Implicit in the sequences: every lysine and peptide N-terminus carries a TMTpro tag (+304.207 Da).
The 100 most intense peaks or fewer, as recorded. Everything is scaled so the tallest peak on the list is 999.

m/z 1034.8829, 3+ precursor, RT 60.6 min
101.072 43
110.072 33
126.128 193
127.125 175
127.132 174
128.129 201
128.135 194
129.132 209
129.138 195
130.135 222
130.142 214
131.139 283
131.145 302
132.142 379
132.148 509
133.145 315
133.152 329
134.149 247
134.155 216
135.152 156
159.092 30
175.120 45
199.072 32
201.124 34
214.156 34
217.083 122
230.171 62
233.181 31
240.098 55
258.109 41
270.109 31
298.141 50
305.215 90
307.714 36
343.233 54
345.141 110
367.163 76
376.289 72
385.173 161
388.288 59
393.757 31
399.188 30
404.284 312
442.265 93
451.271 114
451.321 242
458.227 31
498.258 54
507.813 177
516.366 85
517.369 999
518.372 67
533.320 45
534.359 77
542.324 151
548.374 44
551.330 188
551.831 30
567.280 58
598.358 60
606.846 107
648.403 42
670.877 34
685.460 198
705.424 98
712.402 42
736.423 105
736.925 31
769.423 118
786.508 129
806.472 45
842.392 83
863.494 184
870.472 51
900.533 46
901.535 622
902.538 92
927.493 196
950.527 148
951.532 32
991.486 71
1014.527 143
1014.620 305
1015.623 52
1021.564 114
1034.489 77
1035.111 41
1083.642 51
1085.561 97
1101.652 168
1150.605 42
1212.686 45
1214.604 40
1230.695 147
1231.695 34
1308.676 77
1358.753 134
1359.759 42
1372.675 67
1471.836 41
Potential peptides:
#1 VIPATDLSEQISTAGTEASGTGNM(+15.99)K [0.99]
PTMs: oxidation on M24
Elemental formula: C118[13C]14H222N30[15N]4O48S
Theoretical neutral mass: 3101.6048 Da
Cleavages seen: 20 of 24
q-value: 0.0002
Source protein: Glycogen phosphorylase, liver form (Pygl, Q9ET01)
Protein positions: 657-681
Precursor neutral mass: 3101.627 Da
Peak assignments: b(2) = 517.37 | b(6) = 901.54 | reporter ion = 132.15 | reporter ion = 132.14 | reporter ion = 133.15 | reporter ion = 133.15 | b(1) = 404.28 | b(7) = 1014.62 | reporter ion = 131.15 | reporter ion = 131.14 | reporter ion = 134.15 | y(1) = 451.32 | reporter ion = 130.14 | reporter ion = 134.16 | reporter ion = 130.14 | reporter ion = 129.13 | reporter ion = 128.13 | b(4) = 685.46 | y(6) = 927.49 | reporter ion = 129.14 | reporter ion = 128.14 | reporter ion = 126.13 | y(6)-CH4SO = 863.49 | reporter ion = 127.13 | reporter ion = 127.13 | b(8) = 1101.65 | internal-PATD = 385.17 | reporter ion = 135.15 | y(7)-CH4SO = 950.53 | b(9) = 1230.70 | y(7) = 1014.53 | b(10) = 1358.75 | b(5) = 786.51 | internal-TD = 217.08 | y(4) = 769.42 | y(8)-CH4SO = 1021.56 | internal-SEQ = 345.14 | y(4)-CH4SO = 705.42 | y(8) = 1085.56 | b(6) iso1 = 902.54 | whole tag = 305.22 | y(2)-CH4SO = 534.36 | y(11)-CH4SO = 1308.68 | a(1) = 376.29 | b(2) iso1 = 518.37 | y(11) = 1372.68 | y(2) = 598.36 | internal-EQ-H2O = 240.10 | internal-PATDL = 498.26 | b(7) iso1 = 1015.62 | y(5) = 870.47 | b(8)-H2O = 1083.64 | y(5)-CH4SO = 806.47 | b(9)-H2O = 1212.69 | imm(Q) = 101.07 | y(9)-CH4SO = 1150.61 | y(3)-CH4SO = 648.40 | y(3) = 712.40 | b(10) iso1 = 1359.76 | internal-EQ = 258.11 | b(11) = 1471.84 | y(9) = 1214.60 | b(9) iso1 = 1231.70 | internal-LS = 201.12 | y(7)-CH4SO iso1 = 951.53 | internal-TD-H2O = 199.07 | internal-LSEQ = 458.23

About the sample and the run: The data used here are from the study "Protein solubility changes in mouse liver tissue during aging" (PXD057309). Organism(s): Mus musculus. The sample: run type: fraction series; material: liver; fraction: 40. The peptides result from digestion with trypsin. MS2 spectra: HCD, acquired on Orbitrap Exploris 480.